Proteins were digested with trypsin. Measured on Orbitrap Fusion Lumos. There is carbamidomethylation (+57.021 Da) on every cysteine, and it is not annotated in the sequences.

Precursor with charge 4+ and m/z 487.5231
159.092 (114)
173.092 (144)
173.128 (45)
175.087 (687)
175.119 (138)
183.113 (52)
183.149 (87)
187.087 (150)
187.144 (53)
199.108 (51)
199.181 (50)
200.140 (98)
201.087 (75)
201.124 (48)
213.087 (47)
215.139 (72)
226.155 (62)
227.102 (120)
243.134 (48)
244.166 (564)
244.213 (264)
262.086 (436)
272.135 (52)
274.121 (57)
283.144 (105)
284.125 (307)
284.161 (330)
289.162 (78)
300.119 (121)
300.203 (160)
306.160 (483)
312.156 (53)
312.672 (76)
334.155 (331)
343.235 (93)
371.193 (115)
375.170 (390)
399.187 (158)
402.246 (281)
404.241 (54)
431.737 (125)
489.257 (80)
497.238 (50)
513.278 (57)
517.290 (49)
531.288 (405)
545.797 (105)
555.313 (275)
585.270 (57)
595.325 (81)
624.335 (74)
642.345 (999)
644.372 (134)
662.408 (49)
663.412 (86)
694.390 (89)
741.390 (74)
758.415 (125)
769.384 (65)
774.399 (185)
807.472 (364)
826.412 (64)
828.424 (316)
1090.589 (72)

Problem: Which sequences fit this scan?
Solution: KTEHVVIPEGVNIEINR
Assignment confidence: 99%

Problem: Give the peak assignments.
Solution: 175.12: y1+, 289.16: y2+, 402.25: y3+, 531.29: y4+, 644.37: y5+, 758.42: y6+, 595.33: b5+, 694.39: b6+, 807.47: b7+, 404.24: b7++, 517.29: b9++, 1090.59: b10+, 545.80: b10++, 272.14: y2-NH3+, 513.28: y4-H2O+, 741.39: y6-NH3+, 284.13: internal PEG, 497.24: internal PEGVN

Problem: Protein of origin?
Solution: 60S ribosomal protein L9, putative (EHI_126140, C4LVZ9), residues 7 to 23.